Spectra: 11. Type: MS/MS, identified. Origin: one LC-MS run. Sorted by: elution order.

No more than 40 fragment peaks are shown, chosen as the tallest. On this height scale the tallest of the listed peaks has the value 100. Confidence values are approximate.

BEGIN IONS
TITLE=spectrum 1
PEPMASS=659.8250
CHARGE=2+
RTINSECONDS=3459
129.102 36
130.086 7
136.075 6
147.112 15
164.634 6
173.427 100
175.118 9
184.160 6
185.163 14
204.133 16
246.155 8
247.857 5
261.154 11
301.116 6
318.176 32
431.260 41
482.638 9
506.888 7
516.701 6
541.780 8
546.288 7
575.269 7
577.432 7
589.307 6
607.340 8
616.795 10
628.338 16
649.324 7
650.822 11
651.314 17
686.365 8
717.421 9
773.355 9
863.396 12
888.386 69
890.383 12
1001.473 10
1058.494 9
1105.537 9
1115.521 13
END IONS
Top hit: GRIEGMEDIGGGK (0.99)
Assignments: 888.386 b8, 431.260 y5, 129.102 y1-H2O, 318.176 y4, 651.314 p-NH3²⁺, 204.133 y2, 147.112 y1, 1115.521 b11, 863.396 y9, 650.822 p-H2O²⁺, 261.154 y3, 1001.473 b9, 1058.494 b10, 773.355 b7, 1105.537 y11, 130.086 y1-NH3, 546.288 y6

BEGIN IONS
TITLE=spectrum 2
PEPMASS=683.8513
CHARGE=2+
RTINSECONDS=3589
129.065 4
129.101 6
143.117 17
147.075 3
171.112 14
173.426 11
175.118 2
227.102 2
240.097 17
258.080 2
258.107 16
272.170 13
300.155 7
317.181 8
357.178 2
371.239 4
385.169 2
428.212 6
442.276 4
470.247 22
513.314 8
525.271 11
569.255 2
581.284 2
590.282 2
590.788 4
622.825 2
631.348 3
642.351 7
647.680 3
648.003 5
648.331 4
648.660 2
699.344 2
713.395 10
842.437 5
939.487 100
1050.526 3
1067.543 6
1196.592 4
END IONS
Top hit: AVEQPEAEAAVPR (0.99)
Assignments: 939.487 y9, 470.247 y9²⁺, 240.097 internal-EQ-H2O, 143.117 a2, 258.107 internal-EQ, 171.112 b2, 272.170 y2, 525.271 b5, 713.395 y7, 513.314 y5, 300.155 b3, 642.351 y6, 428.212 b4, 1067.543 y10, 842.437 y8, 371.239 y3, 442.276 y4, 648.331 y12²⁺, 1196.592 y11, 1050.526 y10-NH3, 175.118 y1, 227.102 internal-PE, 590.282 y11-NH3²⁺, 357.178 internal-VEQ, 569.255 internal-PEAEAA

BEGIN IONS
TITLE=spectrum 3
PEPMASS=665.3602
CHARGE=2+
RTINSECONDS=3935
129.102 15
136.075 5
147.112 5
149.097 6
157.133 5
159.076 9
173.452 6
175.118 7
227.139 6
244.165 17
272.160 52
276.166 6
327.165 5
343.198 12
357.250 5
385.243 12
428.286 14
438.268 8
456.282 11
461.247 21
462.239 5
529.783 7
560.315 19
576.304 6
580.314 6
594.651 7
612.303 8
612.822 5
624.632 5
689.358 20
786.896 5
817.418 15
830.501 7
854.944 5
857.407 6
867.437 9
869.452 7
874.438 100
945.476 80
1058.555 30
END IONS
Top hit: TGILAGQEVGQTR (0.99)
Assignments: 874.438 y8, 945.476 y9, 272.160 b3, 1058.555 y10, 461.247 y4, 689.358 y6, 560.315 y5, 244.165 a3, 817.418 y7, 428.286 a5, 385.243 b4, 456.282 b5, 159.076 b2, 438.268 b5-H2O, 175.118 y1, 529.783 y10²⁺, 857.407 y8-NH3, 276.166 y2, 357.250 a4

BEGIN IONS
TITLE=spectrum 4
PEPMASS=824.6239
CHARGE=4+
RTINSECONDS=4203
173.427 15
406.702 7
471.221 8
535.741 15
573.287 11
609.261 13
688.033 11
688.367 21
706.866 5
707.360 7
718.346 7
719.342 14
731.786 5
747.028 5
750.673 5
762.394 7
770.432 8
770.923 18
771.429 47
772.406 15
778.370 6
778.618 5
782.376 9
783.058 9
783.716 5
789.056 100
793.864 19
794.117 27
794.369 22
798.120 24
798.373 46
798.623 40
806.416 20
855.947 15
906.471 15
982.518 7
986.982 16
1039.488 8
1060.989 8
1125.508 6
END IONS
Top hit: [+42.0106]-M[+15.9949]IYSHEVEEM[+15.9949]C[+58.0055]TVAQGVHHGAAPIPEEAK (0.90)
Assignments: 806.416 y16²⁺, 986.982 y19²⁺, 855.947 y17²⁺, 906.471 y18²⁺, 573.287 y5, 982.518 y10, 706.866 y14²⁺

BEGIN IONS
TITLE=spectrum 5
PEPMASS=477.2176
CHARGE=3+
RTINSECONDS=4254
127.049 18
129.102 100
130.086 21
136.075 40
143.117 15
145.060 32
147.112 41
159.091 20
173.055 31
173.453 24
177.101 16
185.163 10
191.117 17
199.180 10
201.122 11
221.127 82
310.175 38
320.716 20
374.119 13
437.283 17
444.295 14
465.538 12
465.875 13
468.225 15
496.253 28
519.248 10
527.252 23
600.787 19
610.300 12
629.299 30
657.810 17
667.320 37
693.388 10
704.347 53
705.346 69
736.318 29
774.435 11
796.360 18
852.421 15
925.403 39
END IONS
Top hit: DGGFKEEGNWYK (0.99)
Assignments: 129.102 y1-H2O, 147.112 y1, 136.075 Imm-Y, 925.403 y7, 310.175 y2, 667.320 y5, 145.060 a2, 173.055 b2, 629.299 y10²⁺, 496.253 y3, 527.252 y8²⁺, 130.086 y1-NH3, 159.091 Imm-W, 600.787 y9²⁺, 796.360 y6, 657.810 y11²⁺, 610.300 y4

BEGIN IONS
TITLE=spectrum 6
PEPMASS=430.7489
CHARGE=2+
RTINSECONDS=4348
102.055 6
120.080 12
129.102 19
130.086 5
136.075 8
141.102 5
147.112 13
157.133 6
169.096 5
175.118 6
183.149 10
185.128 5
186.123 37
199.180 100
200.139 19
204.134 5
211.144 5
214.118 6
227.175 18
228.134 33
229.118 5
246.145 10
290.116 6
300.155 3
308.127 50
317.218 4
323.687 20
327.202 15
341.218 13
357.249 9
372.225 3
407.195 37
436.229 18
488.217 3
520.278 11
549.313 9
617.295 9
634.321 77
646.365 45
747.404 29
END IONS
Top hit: IINIVC[+58.0055]K (0.90)
Assignments: 199.180 a2, 634.321 y5, 308.127 y2, 407.195 y3, 228.134 internal-IN, 747.404 y6, 200.139 internal-IN-CO, 129.102 y1-H2O, 227.175 b2, 327.202 internal-NIV, 147.112 y1, 341.218 b3, 520.278 y4, 617.295 y5-NH3, 290.116 y2-H2O, 130.086 y1-NH3, 488.217 internal-NIVC[+58.0055]

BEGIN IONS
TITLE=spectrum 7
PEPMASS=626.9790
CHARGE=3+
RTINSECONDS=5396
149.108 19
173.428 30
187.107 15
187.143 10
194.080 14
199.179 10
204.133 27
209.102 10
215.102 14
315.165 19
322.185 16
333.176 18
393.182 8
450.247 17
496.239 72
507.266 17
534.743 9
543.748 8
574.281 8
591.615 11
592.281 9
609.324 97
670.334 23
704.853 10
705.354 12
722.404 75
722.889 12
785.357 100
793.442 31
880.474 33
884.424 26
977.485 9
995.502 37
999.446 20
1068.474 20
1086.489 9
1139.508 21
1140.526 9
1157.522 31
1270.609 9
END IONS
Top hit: AHLQGYDVDSAIIYEGK (0.99)
Assignments: 785.357 b7, 609.324 y5, 722.404 y6, 496.239 y4, 995.502 y9, 880.474 y8, 1157.522 b11, 793.442 y7, 204.133 y2, 884.424 b8, 670.334 b6, 1139.508 b11-H2O, 999.446 b9, 1068.474 b10-H2O, 315.165 y3-H2O, 333.176 y3, 450.247 b4, 507.266 b5, 322.185 b3, 187.107 y2-NH3, 215.102 internal-DV, 209.102 b2, 1086.489 b10, 1270.609 b12, 534.743 b10-H2O²⁺, 977.485 y9-H2O, 393.182 b7²⁺, 543.748 b10²⁺

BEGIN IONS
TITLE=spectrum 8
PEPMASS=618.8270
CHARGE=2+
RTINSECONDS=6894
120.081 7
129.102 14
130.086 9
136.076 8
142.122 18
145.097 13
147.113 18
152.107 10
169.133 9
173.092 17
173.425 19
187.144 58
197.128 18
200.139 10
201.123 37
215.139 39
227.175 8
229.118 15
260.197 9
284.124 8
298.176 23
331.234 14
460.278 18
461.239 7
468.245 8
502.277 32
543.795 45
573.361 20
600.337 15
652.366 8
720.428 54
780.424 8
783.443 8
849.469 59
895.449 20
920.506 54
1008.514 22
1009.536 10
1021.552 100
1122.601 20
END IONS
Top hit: DILDQAIASYK (0.90)
Assignments: 201.123 a2, 895.449 y8, 147.113 y1, 229.118 b2, 129.102 y1-H2O, 130.086 y1-NH3, 780.424 y7, 468.245 y4, 136.076 Imm-Y, 652.366 y6
Another precursor seems to contribute: LTTAEFIEAIK, 2+, precursor 618.35. Ions: 215.139 b2, 260.197 y2, 331.234 y3, 460.278 y4, 573.361 y5, 720.428 y6, 849.469 y7, 920.506 y8, 1021.552 y9, 1122.601 y10

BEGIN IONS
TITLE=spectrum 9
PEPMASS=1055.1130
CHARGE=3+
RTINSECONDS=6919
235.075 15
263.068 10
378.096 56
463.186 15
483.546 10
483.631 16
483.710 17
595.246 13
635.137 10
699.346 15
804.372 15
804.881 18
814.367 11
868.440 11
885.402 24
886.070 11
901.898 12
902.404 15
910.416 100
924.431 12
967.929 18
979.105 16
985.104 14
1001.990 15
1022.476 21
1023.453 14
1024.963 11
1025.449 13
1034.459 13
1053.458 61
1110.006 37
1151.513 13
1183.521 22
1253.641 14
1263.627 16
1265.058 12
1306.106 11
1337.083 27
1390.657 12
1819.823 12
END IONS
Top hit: TC[+58.0055]DIGSYM[+15.9949]LGNDPDTNEQLHADFEFTR (0.90)
Assignments: 910.416 y15²⁺, 1053.458 y18²⁺, 378.096 b3, 1110.006 y19²⁺, 1337.083 y23²⁺, 885.402 y7, 1183.521 y20²⁺, 1022.476 y8, 967.929 y16²⁺, 804.881 y13²⁺ isotope, 1263.627 y10, 699.346 y5, 804.372 y13²⁺, 235.075 a2, 902.404 y15-NH3²⁺ isotope, 901.898 y15-NH3²⁺, 1265.058 y21²⁺, 1819.823 y15, 1024.963 y17²⁺, 814.367 y6, 263.068 b2

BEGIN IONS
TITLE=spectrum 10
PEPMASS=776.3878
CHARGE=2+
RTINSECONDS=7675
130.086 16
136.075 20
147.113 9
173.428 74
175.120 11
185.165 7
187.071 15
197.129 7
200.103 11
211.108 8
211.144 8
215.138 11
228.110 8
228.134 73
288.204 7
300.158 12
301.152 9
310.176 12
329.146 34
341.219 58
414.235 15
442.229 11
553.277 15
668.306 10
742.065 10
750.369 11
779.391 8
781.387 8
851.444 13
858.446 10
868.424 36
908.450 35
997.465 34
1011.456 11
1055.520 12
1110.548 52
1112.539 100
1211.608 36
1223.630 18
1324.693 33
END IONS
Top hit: AAGEILESLDGWYK (0.99)
Assignments: 1110.548 y9, 868.424 y7, 997.465 y8, 329.146 b4, 136.075 Imm-Y, 1223.630 y10, 130.086 y1-NH3, 414.235 a5, 553.277 y4, 310.176 y2, 300.158 internal-GEI, 442.229 b5, 200.103 b3, 668.306 y5, 147.113 y1, 301.152 a4, 781.387 y6

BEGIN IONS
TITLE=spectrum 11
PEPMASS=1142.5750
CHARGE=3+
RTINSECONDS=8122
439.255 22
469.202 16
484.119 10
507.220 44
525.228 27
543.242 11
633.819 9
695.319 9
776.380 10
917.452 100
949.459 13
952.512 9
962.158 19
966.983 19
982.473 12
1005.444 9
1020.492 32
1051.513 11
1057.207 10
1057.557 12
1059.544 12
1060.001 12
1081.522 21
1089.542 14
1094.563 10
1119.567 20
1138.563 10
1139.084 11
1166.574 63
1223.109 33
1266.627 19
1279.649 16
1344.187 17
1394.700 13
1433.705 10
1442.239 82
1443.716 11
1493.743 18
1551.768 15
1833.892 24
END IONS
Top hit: EAGPSTPVEILGLNDVPNAGEVFVATESEKEAR (0.90)
Assignments: 917.452 y17²⁺, 1442.239 y27²⁺, 1166.574 y22²⁺, 1223.109 y23²⁺, 1020.492 y9, 525.228 b6-H2O, 1833.892 y17, 439.255 internal-PVEI, 1081.522 y20²⁺, 1119.567 y10, 1266.627 y11, 966.983 y18²⁺, 1493.743 b15, 1344.187 y25²⁺, 469.202 internal-PNAGE, 1279.649 y24²⁺, 1551.768 y14, 949.459 y8, 543.242 b6, 1433.705 y27-NH3²⁺, 776.380 y14²⁺, 1094.563 b11, 633.819 y11²⁺

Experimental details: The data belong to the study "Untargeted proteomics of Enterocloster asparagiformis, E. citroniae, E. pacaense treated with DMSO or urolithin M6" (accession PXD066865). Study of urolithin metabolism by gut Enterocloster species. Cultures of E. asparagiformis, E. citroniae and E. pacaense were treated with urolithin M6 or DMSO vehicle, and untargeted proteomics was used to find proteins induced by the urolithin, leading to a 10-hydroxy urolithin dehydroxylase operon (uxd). The enzyme used for digestion was trypsin. What were the spectra measured on? Orbitrap Fusion.